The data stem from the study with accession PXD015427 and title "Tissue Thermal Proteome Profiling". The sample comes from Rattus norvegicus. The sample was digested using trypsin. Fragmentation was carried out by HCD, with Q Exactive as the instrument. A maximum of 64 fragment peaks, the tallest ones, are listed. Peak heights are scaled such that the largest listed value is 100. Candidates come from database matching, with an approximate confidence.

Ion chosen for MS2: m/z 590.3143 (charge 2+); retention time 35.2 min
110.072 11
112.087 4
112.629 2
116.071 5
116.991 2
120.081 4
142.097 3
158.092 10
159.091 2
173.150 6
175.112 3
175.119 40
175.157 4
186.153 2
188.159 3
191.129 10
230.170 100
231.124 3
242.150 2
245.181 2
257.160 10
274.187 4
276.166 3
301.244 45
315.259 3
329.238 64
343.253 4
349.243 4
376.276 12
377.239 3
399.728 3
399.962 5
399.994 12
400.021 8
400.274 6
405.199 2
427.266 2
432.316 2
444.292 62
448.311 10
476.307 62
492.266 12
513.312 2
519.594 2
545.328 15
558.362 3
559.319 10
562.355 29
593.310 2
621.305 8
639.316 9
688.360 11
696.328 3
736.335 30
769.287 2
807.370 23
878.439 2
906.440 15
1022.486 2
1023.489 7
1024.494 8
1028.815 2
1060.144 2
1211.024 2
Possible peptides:
* (tmt)-FDEN(deam)AVVR 0.99
Mods: a TMT 6/10/11-plex tag on the N-terminus and deamidation on N4 | Chemical formula: C49[13C]4H83N12[15N]O17 | Cleavages seen: 7 of 7 | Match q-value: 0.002 | From protein: Galectin-5 (Lgals5, P47967) | Protein positions: 62-69 | Order taken from the database: none
Peak identities: 175.119 -> y(1), 274.187 -> y(2), 444.292 -> y(4), 559.319 -> y(5), 688.360 -> y(6), 377.239 -> b(1), 492.266 -> b(2), 621.305 -> b(3), 736.335 -> b(4), 807.370 -> b(5), 906.440 -> b(6), 158.092 -> y(1)-NH3, 257.160 -> y(2)-NH3, 427.266 -> y(4)-NH3, 349.243 -> a(1), 593.310 -> a(3), 112.087 -> R-NH3 immonium, 120.081 -> F immonium, 230.170 -> tag ion